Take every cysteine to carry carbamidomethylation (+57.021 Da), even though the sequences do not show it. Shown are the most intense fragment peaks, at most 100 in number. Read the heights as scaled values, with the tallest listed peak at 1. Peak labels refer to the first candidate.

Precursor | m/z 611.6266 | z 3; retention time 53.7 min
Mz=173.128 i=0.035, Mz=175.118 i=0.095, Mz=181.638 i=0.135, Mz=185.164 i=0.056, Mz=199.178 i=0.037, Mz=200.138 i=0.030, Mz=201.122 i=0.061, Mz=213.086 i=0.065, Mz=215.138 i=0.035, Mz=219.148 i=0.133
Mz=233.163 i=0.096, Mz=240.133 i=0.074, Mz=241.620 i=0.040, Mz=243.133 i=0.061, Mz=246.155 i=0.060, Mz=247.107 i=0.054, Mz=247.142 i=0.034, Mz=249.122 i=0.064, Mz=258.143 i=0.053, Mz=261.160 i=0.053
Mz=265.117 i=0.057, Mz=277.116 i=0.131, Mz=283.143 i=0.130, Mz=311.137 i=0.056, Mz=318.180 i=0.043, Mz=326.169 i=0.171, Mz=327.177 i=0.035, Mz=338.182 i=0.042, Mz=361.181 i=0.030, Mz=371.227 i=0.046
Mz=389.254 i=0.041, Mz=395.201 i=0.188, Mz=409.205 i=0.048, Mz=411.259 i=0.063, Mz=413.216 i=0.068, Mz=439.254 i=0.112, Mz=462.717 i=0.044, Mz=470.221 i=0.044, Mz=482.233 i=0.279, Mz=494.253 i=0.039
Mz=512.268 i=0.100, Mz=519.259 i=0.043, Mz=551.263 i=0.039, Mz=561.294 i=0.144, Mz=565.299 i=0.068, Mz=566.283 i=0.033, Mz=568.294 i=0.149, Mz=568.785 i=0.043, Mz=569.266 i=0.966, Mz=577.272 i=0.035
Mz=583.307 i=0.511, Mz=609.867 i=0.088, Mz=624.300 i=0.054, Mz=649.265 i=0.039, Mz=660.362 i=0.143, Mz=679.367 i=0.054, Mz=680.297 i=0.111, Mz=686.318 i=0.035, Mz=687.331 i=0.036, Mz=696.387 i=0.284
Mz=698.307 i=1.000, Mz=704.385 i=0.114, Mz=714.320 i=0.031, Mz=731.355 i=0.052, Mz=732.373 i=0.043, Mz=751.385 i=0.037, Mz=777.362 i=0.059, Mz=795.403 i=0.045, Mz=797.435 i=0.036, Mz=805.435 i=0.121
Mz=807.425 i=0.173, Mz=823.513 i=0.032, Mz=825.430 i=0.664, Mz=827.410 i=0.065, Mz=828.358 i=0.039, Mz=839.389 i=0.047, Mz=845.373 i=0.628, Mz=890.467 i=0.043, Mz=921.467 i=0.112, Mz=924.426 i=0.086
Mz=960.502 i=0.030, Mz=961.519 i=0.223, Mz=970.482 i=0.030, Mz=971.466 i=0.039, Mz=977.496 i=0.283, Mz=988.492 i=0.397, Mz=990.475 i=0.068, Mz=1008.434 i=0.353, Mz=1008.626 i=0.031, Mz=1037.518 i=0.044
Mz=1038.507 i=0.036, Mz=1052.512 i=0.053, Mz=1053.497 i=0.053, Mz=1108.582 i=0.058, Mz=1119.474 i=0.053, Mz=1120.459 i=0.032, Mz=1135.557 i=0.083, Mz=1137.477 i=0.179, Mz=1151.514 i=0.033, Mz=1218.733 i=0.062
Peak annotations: y1 +R (175.118), y2 +Y (338.182), y3 +G (395.201), y4 +S (482.233), y4++ (241.620), y5 +S (569.266), y6 +E (698.307), y7 +F (845.373), y8 +Y (1008.434), y9 +E (1137.477), b2 +KE (258.143), b4 +PD (470.221), b5 +L (583.307), b6 +I (696.387), b7 +E (825.430), b7++ (413.216), b8 +Y (988.492), b9 +F (1135.557), y6-H2O (680.297), y9-H2O (1119.474), y9-NH3 (1120.459), b2-H2O (240.133), b5-H2O (565.299), b5-NH3 (566.283), b6-NH3 (679.367), b7-H2O (807.425), b8-H2O (970.482), b8-NH3 (971.466), a7 (797.435), a8 (960.502), internal-PD (213.086), internal-IE-CO (215.138), internal-IE (243.133), internal-FE-CO (249.122), internal-FE (277.116), internal-YF-CO (283.143), internal-YF (311.137), internal-PDL (326.169), internal-PDLI (439.254), internal-PDLIE (568.294), internal-PDLIEY (731.355)
Matches:
1) KEPDLIEYFESSGYR | 99%
Precursor error: -2.7 ppm
Matched intensity: 66%
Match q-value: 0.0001
Protein: Vacuolar protein sorting/targeting protein VPS10 (PEP1, P32319)

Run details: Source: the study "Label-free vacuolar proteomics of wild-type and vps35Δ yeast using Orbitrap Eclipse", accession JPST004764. The analysed material came from Saccharomyces cerevisiae. The sample: strain: BY4741; material: isolated vacuoles; genotype: vps35 deletion; time: stationary phase. Digestion enzyme: trypsin. Recorded with HCD fragmentation (instrument: Orbitrap Eclipse).